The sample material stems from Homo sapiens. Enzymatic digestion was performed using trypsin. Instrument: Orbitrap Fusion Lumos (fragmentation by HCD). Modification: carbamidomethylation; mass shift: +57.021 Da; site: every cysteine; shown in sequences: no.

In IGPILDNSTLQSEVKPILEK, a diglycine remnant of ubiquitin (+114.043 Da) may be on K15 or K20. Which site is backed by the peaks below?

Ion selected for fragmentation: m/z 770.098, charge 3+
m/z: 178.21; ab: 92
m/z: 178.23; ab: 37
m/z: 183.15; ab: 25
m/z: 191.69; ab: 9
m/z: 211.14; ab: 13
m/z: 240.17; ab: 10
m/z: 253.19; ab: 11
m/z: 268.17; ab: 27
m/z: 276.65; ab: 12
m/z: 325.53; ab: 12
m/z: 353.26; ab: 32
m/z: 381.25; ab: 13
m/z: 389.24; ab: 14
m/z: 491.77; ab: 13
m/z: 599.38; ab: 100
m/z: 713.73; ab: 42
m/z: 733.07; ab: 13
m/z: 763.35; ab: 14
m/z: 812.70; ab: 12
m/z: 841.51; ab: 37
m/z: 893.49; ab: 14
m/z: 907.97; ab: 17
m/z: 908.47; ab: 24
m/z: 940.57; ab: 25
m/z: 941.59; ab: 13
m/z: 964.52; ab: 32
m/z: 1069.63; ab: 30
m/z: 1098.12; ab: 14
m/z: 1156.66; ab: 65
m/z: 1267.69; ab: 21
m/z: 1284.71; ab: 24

The site that agrees with y3 at 389.24 and y5 at 599.38 is K15 and not K20. The peptide is IGPILDNSTLQSEVK[GG]PILEK; the site is K15.

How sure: 0.99
Annotated peaks:
y5 599.38
y9 1156.66
y6 841.51
a4 353.26
y16(2+) 964.52
y8 1069.63
b3 268.17
y7 940.57
PI-28 internal 183.15
y10 1284.71
y15(2+) isotope 908.47
y10-17 1267.69
y15(2+) 907.97
y3 389.24
y19(2+) 1098.12
b4 381.25
PI internal 211.14
a3 240.17